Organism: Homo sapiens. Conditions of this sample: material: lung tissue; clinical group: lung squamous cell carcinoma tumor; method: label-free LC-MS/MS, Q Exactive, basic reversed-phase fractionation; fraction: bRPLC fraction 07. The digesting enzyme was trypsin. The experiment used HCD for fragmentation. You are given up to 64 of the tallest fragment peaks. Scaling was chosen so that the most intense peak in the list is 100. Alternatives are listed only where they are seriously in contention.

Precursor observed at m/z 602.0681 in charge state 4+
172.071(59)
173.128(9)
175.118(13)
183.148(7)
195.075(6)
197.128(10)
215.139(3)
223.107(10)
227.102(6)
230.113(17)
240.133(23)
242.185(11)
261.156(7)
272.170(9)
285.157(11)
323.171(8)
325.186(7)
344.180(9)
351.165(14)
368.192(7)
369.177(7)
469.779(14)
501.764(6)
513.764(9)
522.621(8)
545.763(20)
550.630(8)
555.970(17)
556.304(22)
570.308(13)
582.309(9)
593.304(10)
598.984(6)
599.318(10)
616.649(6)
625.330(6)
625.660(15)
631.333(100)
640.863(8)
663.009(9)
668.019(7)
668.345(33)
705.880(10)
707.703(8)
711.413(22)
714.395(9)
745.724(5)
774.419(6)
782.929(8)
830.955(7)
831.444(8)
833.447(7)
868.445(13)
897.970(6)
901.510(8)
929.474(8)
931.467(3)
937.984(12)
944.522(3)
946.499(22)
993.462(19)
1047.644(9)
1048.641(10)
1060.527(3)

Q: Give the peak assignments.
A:
175.118  y1+ +R
272.170  y2+ +P
469.779  y9++
640.863  y12++ +GRE
714.395  y13++ +F
782.929  y14++ +H
833.447  y15++ +T
555.970  y15+++
897.970  y16++ +E
598.984  y16+++
946.499  y17++ +P
631.333  y17+++
707.703  y19+++ +TQ
172.071  b1+ +[+43.0058]-Q
285.157  b2+ +L
705.880  y13-NH3++
774.419  y14-NH3++
937.984  y17-NH3++
368.192  b3-H2O+
369.177  b3-NH3+
197.128  int. LT-H2O
215.139  int. LT
227.102  int. PE
230.113  int. TQ
240.133  int. PAA
556.304  y15+++ M+1
599.318  y16+++ M+1

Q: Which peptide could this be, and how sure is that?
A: [+43.0058]-QLTQPETHFGREPAAAISRPR (confidence 0.99)

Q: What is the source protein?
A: Drebrin-like protein (DBNL, Q9UJU6), residues 289 to 309.

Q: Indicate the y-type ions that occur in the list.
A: y1, y2, y9, y12, y13, y14, y15, y16, y17 and y19.

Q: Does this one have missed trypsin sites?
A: 1 skipped, after R11.

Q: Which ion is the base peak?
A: mz=631.333; ion=y17+++; description=the last 17 residues (PETHFGREPAAAISRPR), charge 3+